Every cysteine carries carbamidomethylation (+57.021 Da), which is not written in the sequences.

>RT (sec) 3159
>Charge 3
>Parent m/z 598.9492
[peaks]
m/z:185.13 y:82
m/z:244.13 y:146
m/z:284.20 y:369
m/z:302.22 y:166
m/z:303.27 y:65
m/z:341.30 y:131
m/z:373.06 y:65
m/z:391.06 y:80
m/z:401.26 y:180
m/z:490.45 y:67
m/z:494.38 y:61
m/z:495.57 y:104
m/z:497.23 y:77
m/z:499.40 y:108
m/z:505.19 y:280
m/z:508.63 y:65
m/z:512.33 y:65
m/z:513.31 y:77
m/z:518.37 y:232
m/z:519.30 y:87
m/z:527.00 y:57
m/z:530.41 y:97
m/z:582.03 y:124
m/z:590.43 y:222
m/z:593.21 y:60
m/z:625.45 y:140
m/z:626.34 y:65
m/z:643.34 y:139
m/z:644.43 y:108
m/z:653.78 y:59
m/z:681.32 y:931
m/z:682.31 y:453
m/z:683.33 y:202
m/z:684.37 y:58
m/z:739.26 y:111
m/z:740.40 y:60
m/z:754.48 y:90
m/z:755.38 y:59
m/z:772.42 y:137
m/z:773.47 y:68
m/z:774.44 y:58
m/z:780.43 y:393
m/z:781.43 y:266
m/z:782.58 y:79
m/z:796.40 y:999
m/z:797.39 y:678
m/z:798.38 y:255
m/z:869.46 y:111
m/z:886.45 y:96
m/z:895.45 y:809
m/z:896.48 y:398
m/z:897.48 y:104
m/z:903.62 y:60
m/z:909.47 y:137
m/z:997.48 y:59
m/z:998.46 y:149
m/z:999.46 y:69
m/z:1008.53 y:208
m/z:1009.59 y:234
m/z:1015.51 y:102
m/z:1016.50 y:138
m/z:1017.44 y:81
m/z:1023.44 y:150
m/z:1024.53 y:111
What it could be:
1. QTQTALENEVYCNPK (confidence 99%)
Modifications: only the fixed ones
Formula: C75H119N21O28S
Precursor mass error: +0.2 ppm
Backbone bonds with an ion: 8 of 14
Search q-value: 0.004
Protein's organism: Homo sapiens
Measured neutral mass: 1793.826 Da
Order not fixed by the main ion series: Q1-A5, C12-N13, P14-K15
Peak labels: y2 244.13, b9-H2O^2 499.40, b5-NH3 513.31, y4 518.37, y4+i 519.30, b5 530.41, b6 643.34, y5 681.32, y5+i 682.31, b7 772.42, b7+i 773.47, y6 780.43, b8-NH3 869.46, b8 886.45, y7 909.47, b9-H2O 997.48, b9-NH3 998.46, b9-NH3+i 999.46, b9 1015.51, y8 1023.44, y8+i 1024.53

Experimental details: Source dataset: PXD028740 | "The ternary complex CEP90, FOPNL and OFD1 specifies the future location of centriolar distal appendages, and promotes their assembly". This sample is of Homo sapiens origin. Sample conditions: strain: HEK293 Flp-In T-REx; material: centrosome-nucleus complexes; extract: streptavidin pull-down (BioID). The digest was prepared with trypsin. The measurements used Orbitrap Fusion as the mass spectrometer and CID for fragmentation. Fragments were measured at unit resolution, so match them within 0.5 m/z.